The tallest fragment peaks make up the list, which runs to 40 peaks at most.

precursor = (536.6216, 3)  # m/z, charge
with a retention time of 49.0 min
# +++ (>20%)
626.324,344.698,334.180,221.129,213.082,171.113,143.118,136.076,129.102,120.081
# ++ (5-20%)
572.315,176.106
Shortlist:
1. GIGEGVAAAAAPAPAQTR (confidence 60%)
Measured neutral mass: 1606.843 Da
Fragment ions:
* 143.118 = a2
* 171.113 = b2
* 572.315 = y5
* 626.324 = y6-NH3

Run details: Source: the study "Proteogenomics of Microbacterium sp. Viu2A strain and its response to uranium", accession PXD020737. The sample comes from Microbacterium sp. Sample details: strain: Viu2A. Proteolytic enzyme: trypsin. Spectrometer: Q Exactive HF.